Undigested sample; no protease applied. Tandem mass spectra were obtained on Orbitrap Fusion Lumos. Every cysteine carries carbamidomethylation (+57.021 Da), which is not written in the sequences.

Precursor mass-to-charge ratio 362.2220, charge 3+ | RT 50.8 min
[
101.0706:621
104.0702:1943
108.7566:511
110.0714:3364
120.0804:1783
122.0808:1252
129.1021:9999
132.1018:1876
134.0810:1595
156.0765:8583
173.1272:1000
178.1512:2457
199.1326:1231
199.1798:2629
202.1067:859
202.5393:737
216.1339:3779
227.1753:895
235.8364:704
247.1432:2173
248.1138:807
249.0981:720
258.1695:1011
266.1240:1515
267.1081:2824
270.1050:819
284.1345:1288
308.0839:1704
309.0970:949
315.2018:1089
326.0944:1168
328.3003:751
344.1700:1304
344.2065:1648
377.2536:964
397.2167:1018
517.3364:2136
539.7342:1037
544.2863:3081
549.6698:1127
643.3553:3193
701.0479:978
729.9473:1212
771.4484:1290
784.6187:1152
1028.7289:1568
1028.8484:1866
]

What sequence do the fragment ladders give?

From precursor m/z 362.2220 and charge 3+, the neutral mass comes to 1083.644 Da.

The y series is read from the C-terminus and starts from water plus a proton (19.018):
y1 156.0765: +137.0587 = H
y2 284.1345: +128.0580 = Q
y3 397.2167: +113.0822 = L/I
y4 544.2863: +147.0696 = F
y5 643.3553: +99.0690 = V
y6 771.4484: +128.0931 = K
From the final y ion to the full peptide (MH+): 313.20 = residues left unassigned

Sequence with mass gaps: <313.20>KVFLQH. Leu and Ile weigh the same, so both are written L.

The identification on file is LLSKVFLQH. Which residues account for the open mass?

313.20 = LLS (calculated 313.200)
Calculated mass 1083.644 Da; observed 1083.644 Da.

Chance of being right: 99%
Fragment ions:
156.0765 → y1
284.1345 → y2
397.2167 → y3
544.2863 → y4
643.3553 → y5
771.4484 → y6
227.1753 → b2
266.1240 → y2-H2O
267.1081 → y2-NH3
199.1798 → a2
315.2018 → internal SKV
101.0706 → imm Q
110.0714 → imm H
120.0804 → imm F